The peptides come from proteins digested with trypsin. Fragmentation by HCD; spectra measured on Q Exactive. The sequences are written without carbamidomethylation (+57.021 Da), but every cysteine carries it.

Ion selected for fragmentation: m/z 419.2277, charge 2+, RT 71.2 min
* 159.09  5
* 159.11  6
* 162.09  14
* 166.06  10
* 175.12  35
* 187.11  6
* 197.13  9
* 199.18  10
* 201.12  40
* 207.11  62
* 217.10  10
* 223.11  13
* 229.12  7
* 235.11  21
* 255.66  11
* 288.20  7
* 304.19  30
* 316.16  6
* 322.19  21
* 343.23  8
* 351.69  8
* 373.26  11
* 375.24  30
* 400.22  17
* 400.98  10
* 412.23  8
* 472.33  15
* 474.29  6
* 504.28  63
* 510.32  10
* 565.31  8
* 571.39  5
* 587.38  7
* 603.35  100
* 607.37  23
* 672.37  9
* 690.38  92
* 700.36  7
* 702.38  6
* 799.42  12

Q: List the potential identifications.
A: FSVESLR, near certain

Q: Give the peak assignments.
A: internal SV-CO at 159.11, y1 at 175.12, internal SV at 187.11, internal SL at 201.12, a2 at 207.11, b2-H2O at 217.10, internal VE at 229.12, b2 at 235.11, y2 at 288.20, b3-H2O at 316.16, y3 at 375.24, y4 at 504.28, y5 at 603.35, y6-H2O at 672.37, y6 at 690.38

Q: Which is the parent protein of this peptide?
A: FAD dependent oxidoreductase domain-containing protein (aq_707, O66924), residues 59 to 65.

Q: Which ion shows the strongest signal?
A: m/z 603.35 is identified as y5, representing the last 5 residues (VESLR), charge 1+.

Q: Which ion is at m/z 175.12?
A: m/z 175.12, ion y1, the last residue (R), charge 1+.